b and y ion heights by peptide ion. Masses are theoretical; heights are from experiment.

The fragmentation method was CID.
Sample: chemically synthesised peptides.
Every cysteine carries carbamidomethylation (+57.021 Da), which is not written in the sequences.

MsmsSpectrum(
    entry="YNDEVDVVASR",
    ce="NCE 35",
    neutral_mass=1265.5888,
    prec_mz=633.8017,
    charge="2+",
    peaks=[(262.151, 0.126, "y2"), (278.114, 0.230, "b2"), (333.188, 0.491, "y3"), (373.214, 0.001, "y7++"), (393.140, 0.157, "b3"), (432.257, 0.667, "y4"), (495.249, 0.015, "y9++"), (522.183, 0.280, "b4"), (531.325, 0.236, "y5"), (552.270, 0.039, "y10++"), (621.251, 0.306, "b5"), (646.352, 1.000, "y6"), (736.278, 0.140, "b6"), (745.420, 0.617, "y7"), (835.347, 0.263, "b7"), (874.463, 0.317, "y8"), (934.415, 0.229, "b8"), (989.490, 0.947, "y9"), (1005.452, 0.094, "b9"), (1092.484, 0.031, "b10"), (1103.533, 0.072, "y10")]
)

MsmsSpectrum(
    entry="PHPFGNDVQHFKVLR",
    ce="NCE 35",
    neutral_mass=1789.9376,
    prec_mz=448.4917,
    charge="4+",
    peaks=[(172.460, 0.003, "y4+++"), (175.119, 0.007, "y1"), (194.139, 0.003, "y3++"), (221.483, 0.002, "y5+++"), (235.119, 0.234, "b2"), (240.124, 0.007, "b4++"), (258.187, 0.004, "y4++"), (267.169, 0.002, "y6+++"), (268.634, 0.004, "b5++"), (288.203, 0.015, "y2"), (309.856, 0.005, "y7+++"), (325.656, 0.042, "b6++"), (331.721, 0.024, "y5++"), (332.172, 0.024, "b3"), (342.878, 0.061, "y8+++"), (377.177, 0.007, "b10+++"), (381.221, 0.057, "y9+++"), (383.169, 0.145, "b7++"), (387.271, 0.017, "y3"), (400.250, 0.035, "y6++"), (419.235, 0.059, "y10+++"), (426.200, 0.017, "b11+++"), (432.704, 0.063, "b8++"), (438.242, 0.044, "y11+++"), (464.280, 0.146, "y7++"), (468.898, 0.002, "b12+++"), (479.240, 0.018, "b4"), (487.265, 0.004, "y12+++"), (496.733, 0.006, "b9++"), (501.921, 0.025, "b13+++"), (515.366, 0.032, "y4"), (519.616, 1.000, "y13+++"), (536.262, 0.032, "b5"), (539.616, 0.004, "b14+++"), (565.262, 0.043, "b10++"), (565.302, 0.043, "y14+++"), (571.327, 0.191, "y9++"), (628.349, 0.032, "y10++"), (638.797, 0.003, "b11++"), (650.305, 0.016, "b6"), (656.860, 0.073, "y11++"), (662.435, 0.014, "y5"), (702.844, 0.004, "b12++"), (730.394, 0.015, "y12++"), (752.378, 0.001, "b13++"), (765.331, 0.053, "b7"), (799.494, 0.004, "y6"), (847.450, 0.001, "y14++"), (864.400, 0.001, "b8"), (927.552, 0.001, "y7"), (992.458, 0.002, "b9"), (1026.621, 0.001, "y8")]
)

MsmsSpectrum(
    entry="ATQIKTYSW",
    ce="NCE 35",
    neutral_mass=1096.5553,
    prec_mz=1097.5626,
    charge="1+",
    peaks=[(414.235, 0.272, "b4"), (455.193, 0.001, "y3"), (542.330, 0.169, "b5"), (556.240, 0.009, "y4"), (643.377, 0.475, "b6"), (684.335, 0.440, "y5"), (797.419, 0.208, "y6"), (806.441, 1.000, "b7"), (893.473, 0.882, "b8"), (925.478, 0.084, "y7"), (1026.526, 0.034, "y8")]
)

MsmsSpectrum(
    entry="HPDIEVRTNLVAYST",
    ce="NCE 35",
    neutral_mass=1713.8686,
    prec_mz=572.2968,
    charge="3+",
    peaks=[(207.098, 0.052, "y2"), (232.119, 0.002, "b4++"), (235.119, 0.012, "b2"), (346.174, 0.003, "b6++"), (350.146, 0.005, "b3"), (370.161, 0.046, "y3"), (424.225, 0.014, "b7++"), (441.198, 0.053, "y4"), (463.230, 0.028, "b4"), (512.775, 0.296, "y9++"), (540.266, 0.054, "y5"), (588.312, 0.051, "b10++"), (592.273, 0.025, "b5"), (637.846, 0.196, "b11++"), (653.350, 0.006, "y6"), (673.365, 0.248, "b12++"), (683.372, 0.009, "y12++"), (691.341, 0.013, "b6"), (740.886, 0.046, "y13++"), (754.896, 1.000, "b13++"), (767.393, 0.007, "y7"), (789.412, 0.059, "y14++"), (798.412, 0.723, "b14++"), (847.442, 0.002, "b7"), (868.441, 0.012, "y8"), (948.490, 0.003, "b8"), (1024.542, 0.023, "y9"), (1175.617, 0.001, "b10"), (1274.685, 0.001, "b11")]
)

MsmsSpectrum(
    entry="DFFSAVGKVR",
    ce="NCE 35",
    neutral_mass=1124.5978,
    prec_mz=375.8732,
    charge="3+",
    peaks=[(175.119, 0.109, "y1"), (230.156, 0.010, "y4++"), (263.103, 0.324, "b2"), (274.187, 0.013, "y2"), (315.208, 0.020, "y6++"), (358.724, 0.325, "y7++"), (402.282, 0.008, "y3"), (410.171, 0.007, "b3"), (432.259, 1.000, "y8++"), (459.304, 0.010, "y4"), (476.250, 0.003, "b9++"), (497.203, 0.002, "b4"), (505.793, 0.027, "y9++"), (558.372, 0.005, "y5"), (568.240, 0.002, "b5"), (629.409, 0.001, "y6"), (667.309, 0.001, "b6"), (716.441, 0.001, "y7"), (724.330, 0.001, "b7")]
)

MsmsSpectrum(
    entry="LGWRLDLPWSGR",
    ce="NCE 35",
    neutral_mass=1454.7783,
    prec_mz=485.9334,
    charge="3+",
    peaks=[(160.090, 0.003, "y3++"), (171.113, 0.016, "b2"), (175.119, 0.004, "y1"), (232.140, 0.024, "y2"), (253.130, 0.004, "y4++"), (257.150, 0.006, "b4++"), (301.656, 1.000, "y5++"), (313.692, 0.002, "b5++"), (319.172, 0.156, "y3"), (357.192, 0.011, "b3"), (358.198, 0.068, "y6++"), (371.206, 0.062, "b6++"), (415.711, 0.003, "y7++"), (427.748, 0.175, "b7++"), (472.253, 0.003, "y8++"), (476.274, 0.157, "b8++"), (505.252, 0.255, "y4"), (513.293, 0.012, "b4"), (550.304, 0.017, "y9++"), (569.314, 0.066, "b9++"), (602.305, 0.494, "y5"), (612.830, 0.016, "b10++"), (626.377, 0.010, "b5"), (643.344, 0.176, "y10++"), (671.854, 0.156, "y11++"), (715.389, 0.026, "y6"), (741.404, 0.122, "b6"), (830.416, 0.002, "y7"), (854.488, 0.416, "b7"), (943.500, 0.001, "y8"), (951.541, 0.001, "b8")]
)

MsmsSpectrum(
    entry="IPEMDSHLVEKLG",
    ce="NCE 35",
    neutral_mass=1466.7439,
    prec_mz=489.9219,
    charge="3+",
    peaks=[(159.113, 0.001, "y3++"), (189.123, 0.022, "y2"), (211.144, 0.039, "b2"), (273.168, 0.003, "y5++"), (317.218, 0.019, "y3"), (329.710, 0.016, "y6++"), (340.187, 0.013, "b3"), (398.240, 0.027, "y7++"), (405.676, 0.092, "b7++"), (441.756, 0.307, "y8++"), (446.261, 0.136, "y4"), (462.218, 0.219, "b8++"), (471.227, 0.056, "b4"), (499.269, 0.044, "y9++"), (511.752, 0.018, "b9++"), (545.329, 0.069, "y5"), (564.790, 0.044, "y10++"), (576.274, 0.009, "b10++"), (586.254, 0.137, "b5"), (629.311, 0.303, "y11++"), (640.321, 0.089, "b11++"), (658.413, 0.048, "y6"), (673.286, 0.009, "b6"), (677.837, 1.000, "y12++"), (696.863, 0.041, "b12++"), (795.472, 0.007, "y7"), (810.345, 0.044, "b7"), (882.504, 0.005, "y8"), (923.429, 0.004, "b8"), (997.531, 0.001, "y9"), (1022.498, 0.003, "b9"), (1128.572, 0.004, "y10"), (1151.540, 0.002, "b10")]
)